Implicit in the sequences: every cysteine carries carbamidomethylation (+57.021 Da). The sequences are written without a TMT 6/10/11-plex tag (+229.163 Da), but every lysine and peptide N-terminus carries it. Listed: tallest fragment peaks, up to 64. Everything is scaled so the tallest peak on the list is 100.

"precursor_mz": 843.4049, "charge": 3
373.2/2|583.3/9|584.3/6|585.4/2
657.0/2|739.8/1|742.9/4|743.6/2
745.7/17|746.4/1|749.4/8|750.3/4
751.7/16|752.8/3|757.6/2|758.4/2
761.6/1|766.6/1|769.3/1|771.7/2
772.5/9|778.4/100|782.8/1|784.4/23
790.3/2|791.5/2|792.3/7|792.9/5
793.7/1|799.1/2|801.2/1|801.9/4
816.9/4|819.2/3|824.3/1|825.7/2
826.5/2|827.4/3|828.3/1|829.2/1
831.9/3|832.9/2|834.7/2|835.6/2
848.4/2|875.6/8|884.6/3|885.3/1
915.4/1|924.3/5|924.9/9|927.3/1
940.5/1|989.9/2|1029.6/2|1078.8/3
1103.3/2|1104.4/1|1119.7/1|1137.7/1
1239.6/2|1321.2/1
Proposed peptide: ERS(+79.97)PS(+79.97)PLRGNVVPS(+79.97)PLPTR
P(correct): 0.95
Other possibilities: n/a
Mods: phosphorylation on S3, phosphorylation on S5 and phosphorylation on S14 | Formula: C97[13C]4H174N30[15N]O38P3 | Monoisotopic mass: 2527.1953 Da | Precursor error: -1.0 ppm | Cleavages seen: 3 of 18 | From protein: Calcium-regulated heat-stable protein 1 (CARHSP1, Q9Y2V2) | Residues whose order the peaks leave open: E1-R8, G9-S14, P15-P17, T18-R19
Identified fragments:
583.3  y(5)
657.0  b(8)++
751.7  b(17)+++
749.4  y(7)-H3PO4
792.9  b(12)-H3PO4++
924.9  b(14)-H3PO4++
745.7  b(17)-H2O+++

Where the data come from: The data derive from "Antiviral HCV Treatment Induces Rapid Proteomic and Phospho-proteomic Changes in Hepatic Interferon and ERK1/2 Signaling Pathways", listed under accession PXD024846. Sample from Homo sapiens. Experimental condition: material: liver biopsy; clinical group: chronic hepatitis C virus infection; treatment: before and after direct-acting antiviral therapy mixed in TMT plex. The instrument was Orbitrap Fusion. Fragment masses are of low resolution, good to about 0.5 m/z.